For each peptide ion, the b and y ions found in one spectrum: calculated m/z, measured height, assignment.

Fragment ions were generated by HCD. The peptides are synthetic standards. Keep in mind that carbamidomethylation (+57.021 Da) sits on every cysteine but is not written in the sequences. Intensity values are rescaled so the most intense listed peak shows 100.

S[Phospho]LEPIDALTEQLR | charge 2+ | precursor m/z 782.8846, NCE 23
175.119 10 y1
281.090 21 b2
288.203 4 y2
410.132 44 b3
416.262 6 y3
545.304 7 y4
578.322 93 y10++
620.269 2 b5
642.843 10 y11++
646.352 21 y5
759.436 12 y6
830.473 10 y7
945.500 21 y8
1058.584 3 y9
1155.637 100 y10

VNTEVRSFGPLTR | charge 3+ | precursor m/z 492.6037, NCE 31
175.119 6 y1
214.119 12 b2
243.655 4 y4++
276.167 2 y2
315.166 2 b3
389.251 3 y3
467.267 5 y8++
486.303 5 y4
516.801 39 y9++
543.325 8 y5
544.280 10 b10++
581.322 20 y10++
631.846 97 y11++
688.868 100 y12++
690.393 2 y6
777.425 5 y7

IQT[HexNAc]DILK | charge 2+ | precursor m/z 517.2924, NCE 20
147.113 9 y1
242.150 90 b2
260.197 10 y2
373.281 13 y3
460.750 11 y6++
792.435 100 y5
920.494 13 y6

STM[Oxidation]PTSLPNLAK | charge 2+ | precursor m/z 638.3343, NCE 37
147.113 12 y1
189.087 10 b2
218.150 12 y2
331.234 9 y3
336.122 6 b3
445.277 5 y4
470.777 6 y9++
542.330 100 y5
544.294 2 y10++
655.414 9 y6
742.446 16 y7
843.493 12 y8
940.546 53 y9